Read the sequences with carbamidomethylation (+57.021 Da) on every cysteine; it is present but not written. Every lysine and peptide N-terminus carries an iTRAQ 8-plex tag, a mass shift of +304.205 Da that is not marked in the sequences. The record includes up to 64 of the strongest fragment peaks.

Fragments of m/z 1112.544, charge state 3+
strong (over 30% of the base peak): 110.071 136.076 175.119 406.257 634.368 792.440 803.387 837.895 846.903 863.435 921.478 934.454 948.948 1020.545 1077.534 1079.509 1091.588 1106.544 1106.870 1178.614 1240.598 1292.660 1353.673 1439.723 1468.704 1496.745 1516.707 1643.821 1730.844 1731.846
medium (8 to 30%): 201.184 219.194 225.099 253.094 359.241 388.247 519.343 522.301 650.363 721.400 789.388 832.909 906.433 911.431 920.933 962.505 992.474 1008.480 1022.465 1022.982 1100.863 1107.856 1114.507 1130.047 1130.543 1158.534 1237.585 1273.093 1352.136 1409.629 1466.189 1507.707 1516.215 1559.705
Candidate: TIDNDVDYIDHSFGFNSAVEAAQYAIR (confident, 99%)
PTMs: only the fixed ones | Molecular formula: C141[13C]7H219N38[15N]O49 | Matched intensity: 85% | Backbone bonds with an ion: 24 of 26 | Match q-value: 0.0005 | Protein: Phosphofructokinase domain-containing protein (PTTT1_LOCUS18277, A0A8J9S3Q8) | Location: 313-339 | Organism: Phaeodactylum tricornutum | Residues the ladder does not order: N4-D5, A25-I26
Annotated peaks: imm H 110.071 | imm Y 136.076 | y1 175.119 | int(HS) 225.099 | int(DH) 253.094 | y3 359.241 | b1 406.257 | b2 519.343 | y4 522.301 | b3 634.368 | y5 650.363 | y6 721.400 | y7 792.440 | b11^2+ 803.387 | b12-H2O^2+ 837.895 | b12^2+ 846.903 | b5 863.435 | b13-H2O^2+ 911.431 | y8 921.478 | y17^2+ 934.454 | b14^2+ 948.948 | b6 962.505 | y9 1020.545 | b15^2+ 1022.465 | b7 1077.534 | b16^2+ 1079.509 | y10 1091.588 | p-H2O^3+ 1106.544 | p-NH3^3+ 1106.870 | b17-NH3^2+ 1114.507 | y20^2+ 1130.047 | y20^2+ M+1 1130.543 | b18^2+ 1158.534 | y11 1178.614 | b8 1240.598 | y12 1292.660 | b9 1353.673 | y13 1439.723 | b10 1468.704 | y14 1496.745 | b25-NH3^2+ 1516.215 | b25-NH3^2+ M+1 1516.707 | y15 1643.821 | y16 1730.844 | y16 M+1 1731.846

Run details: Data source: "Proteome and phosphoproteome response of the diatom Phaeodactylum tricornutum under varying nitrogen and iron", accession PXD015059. Source organism: Phaeodactylum tricornutum. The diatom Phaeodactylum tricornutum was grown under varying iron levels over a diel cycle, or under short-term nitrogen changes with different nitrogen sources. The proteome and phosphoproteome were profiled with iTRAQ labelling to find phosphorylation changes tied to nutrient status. Protease: trypsin. The mass spectrometer used for acquisition was LTQ Orbitrap Velos.